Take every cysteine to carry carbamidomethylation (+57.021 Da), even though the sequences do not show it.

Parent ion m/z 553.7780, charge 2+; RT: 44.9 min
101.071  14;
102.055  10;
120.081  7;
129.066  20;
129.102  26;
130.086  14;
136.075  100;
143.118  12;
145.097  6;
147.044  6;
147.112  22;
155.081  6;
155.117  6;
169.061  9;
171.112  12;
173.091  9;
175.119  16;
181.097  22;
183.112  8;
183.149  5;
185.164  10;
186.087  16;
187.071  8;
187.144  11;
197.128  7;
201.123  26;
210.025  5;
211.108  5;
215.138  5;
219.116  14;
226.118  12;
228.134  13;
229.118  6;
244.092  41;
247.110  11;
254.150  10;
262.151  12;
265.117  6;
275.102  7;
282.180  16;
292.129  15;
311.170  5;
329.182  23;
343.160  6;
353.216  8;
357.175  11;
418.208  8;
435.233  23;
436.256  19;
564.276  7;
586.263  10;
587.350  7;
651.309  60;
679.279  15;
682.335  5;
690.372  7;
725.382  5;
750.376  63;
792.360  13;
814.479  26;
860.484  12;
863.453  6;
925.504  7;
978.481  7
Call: GADIVSEPYR
P(correct): 0.99
Chemical formula: C48H75N13O17 | Theoretical neutral mass: 1105.5404 Da | Mass error: +1.0 ppm | Matched intensity: 43% | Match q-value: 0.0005 | Source protein: Probable glucan 1,3-alpha-glucosidase (AXG93_2139s1020, A0A176WKH6) | Position in protein: 277-286 | Organism: Marchantia polymorpha | Residues whose order the peaks leave open: G1-A2, P8-Y9
Interpreted peaks:
a2	101.071
immonium E	102.055
b2	129.066
immonium Y	136.075
y1	175.119
b3	244.092
a4	329.182
b4	357.175
y3-NH3	418.208
y3	435.233
y4	564.276
y5	651.309
y6	750.376
y7	863.453
y8	978.481

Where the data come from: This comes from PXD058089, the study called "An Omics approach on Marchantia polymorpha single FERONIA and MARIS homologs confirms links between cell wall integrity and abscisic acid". This sample is of Marchantia polymorpha origin. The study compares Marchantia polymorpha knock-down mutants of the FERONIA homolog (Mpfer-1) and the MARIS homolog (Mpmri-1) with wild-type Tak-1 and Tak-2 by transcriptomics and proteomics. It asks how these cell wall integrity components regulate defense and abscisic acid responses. Recorded for this sample: run type: fraction series; material: thallus with rhizoids; pooled conditions: Tak-1, Tak-2, Mpfer-1, Mpmri-1; extract: strong cation exchange fractionation; fraction: SCX fraction 5. Digestion of the proteins employed trypsin. Fragmentation: HCD; instrument: Q Exactive Plus.